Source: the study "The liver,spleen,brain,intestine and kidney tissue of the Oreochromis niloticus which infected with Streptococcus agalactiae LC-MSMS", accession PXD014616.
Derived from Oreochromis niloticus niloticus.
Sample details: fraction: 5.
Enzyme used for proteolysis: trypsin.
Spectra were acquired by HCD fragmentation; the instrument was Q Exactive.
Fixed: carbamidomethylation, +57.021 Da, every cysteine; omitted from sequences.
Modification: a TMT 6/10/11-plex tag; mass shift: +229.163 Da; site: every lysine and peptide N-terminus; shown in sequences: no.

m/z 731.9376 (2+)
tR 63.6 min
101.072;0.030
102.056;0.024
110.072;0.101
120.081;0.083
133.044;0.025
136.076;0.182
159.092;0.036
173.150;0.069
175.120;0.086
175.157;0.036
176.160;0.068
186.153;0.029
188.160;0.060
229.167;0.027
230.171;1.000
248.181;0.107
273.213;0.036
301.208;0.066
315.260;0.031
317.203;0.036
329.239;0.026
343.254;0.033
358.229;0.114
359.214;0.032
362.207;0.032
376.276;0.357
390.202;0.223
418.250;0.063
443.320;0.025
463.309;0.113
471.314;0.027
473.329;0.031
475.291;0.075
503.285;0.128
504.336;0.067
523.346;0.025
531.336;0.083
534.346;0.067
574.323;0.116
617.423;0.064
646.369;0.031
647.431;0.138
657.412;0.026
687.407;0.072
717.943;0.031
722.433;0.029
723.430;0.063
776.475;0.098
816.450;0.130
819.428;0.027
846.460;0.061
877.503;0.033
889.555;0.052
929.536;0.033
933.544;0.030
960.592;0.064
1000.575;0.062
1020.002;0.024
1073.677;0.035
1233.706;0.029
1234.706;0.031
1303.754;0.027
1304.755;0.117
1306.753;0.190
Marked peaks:
| m/z | ion |
|---|---|
| 376.28 | y1 |
| 463.31 | y2 |
| 534.35 | y3 |
| 647.43 | y4 |
| 776.48 | y5 |
| 889.56 | y6 |
| 960.59 | y7 |
| 1073.68 | y8 |
| 390.20 | b1 |
| 503.29 | b2 |
| 574.32 | b3 |
| 687.41 | b4 |
| 816.45 | b5 |
| 929.54 | b6 |
| 1000.58 | b7 |
| 362.21 | a1 |
| 475.29 | a2 |
| 723.43 | parent-NH3^2 |
| 102.06 | imm. E |
| 133.04 | imm. C(cam) |
| 230.17 | intact tag |
Leading candidate: CIALELASK - secure
Calculated mass: 1461.8631 Da; Precursor mass error: -1.7 ppm; Explained intensity: 55%; Backbone bonds with an ion: 8 of 8